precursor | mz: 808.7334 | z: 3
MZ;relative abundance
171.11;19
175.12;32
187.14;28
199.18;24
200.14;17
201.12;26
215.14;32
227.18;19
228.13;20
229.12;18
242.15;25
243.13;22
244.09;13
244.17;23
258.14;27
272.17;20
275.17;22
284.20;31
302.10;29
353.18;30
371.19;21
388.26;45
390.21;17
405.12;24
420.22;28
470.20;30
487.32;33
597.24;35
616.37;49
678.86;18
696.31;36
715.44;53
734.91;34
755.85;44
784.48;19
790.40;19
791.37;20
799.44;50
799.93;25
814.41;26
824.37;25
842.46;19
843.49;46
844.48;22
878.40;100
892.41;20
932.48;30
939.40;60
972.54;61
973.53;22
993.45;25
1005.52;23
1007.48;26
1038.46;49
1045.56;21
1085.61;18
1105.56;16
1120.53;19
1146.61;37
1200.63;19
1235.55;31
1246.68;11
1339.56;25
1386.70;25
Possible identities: {"EMHAQVQDVGEDLEQVEVLQK": 0.90}
PTMs: none | Molecular formula: C102H166N28O38S | Share of listed intensity explained: 41% | Bonds covered: 14 of 20 | Organism: Psylliodes chrysocephalus
Fragment assignments:
m/z 244.17: y4 2+
m/z 258.14: y2-NH3
m/z 275.17: y2
m/z 302.10: internal-GED
m/z 353.18: internal-LEQ-H2O
m/z 371.19: internal-LEQ
m/z 388.26: y3
m/z 470.20: b8 2+
m/z 487.32: y4
m/z 597.24: b5
m/z 616.37: y5
m/z 696.31: b6
m/z 715.44: y6
m/z 824.37: b7
m/z 843.49: y7
m/z 939.40: b8
m/z 972.54: y8
m/z 1038.46: b9
m/z 1085.61: y9
m/z 1200.63: y10
m/z 1339.56: b12
m/z 1386.70: y12

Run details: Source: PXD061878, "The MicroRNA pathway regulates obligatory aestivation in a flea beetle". Source organism: Psylliodes chrysocephalus. The sample: material: whole body, adult females (pool of 4). Protease for the digest: trypsin. Tandem mass spectra were obtained on Q Exactive by means of HCD fragmentation.